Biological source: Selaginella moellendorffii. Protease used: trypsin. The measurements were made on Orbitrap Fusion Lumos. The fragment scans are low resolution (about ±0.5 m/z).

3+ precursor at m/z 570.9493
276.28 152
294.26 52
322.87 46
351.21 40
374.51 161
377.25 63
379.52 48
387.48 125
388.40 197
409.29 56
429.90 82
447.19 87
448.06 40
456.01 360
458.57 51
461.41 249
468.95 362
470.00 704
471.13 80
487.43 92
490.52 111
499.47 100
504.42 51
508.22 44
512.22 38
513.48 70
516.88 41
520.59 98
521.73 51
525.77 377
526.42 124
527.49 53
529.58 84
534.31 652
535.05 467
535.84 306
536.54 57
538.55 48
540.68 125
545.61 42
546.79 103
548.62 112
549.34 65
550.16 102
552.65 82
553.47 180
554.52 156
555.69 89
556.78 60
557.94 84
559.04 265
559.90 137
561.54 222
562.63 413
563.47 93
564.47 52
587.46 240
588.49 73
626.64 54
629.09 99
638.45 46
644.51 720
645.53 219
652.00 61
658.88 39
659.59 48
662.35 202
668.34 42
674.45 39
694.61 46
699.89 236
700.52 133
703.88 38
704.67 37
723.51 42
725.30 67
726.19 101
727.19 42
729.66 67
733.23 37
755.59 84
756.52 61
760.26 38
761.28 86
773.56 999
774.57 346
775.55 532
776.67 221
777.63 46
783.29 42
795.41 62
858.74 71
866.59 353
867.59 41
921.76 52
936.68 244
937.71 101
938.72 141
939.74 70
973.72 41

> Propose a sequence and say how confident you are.
- YRVENLYEGPLDDK [99%]

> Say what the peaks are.
377.25 y3, 490.52 y4, 587.46 y5, 644.51 y6, 773.56 y7, 387.48 y7^2, 936.68 y8, 468.95 y8^2, 775.55 b6, 388.40 b6^2, 938.72 b7, 470.00 b7^2, 534.31 b8^2, 588.49 y5 M+1, 645.53 y6 M+1, 776.67 b6 M+1, 937.71 y8 M+1, 939.74 b7 M+1

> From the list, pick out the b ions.
b6, b7 and b8.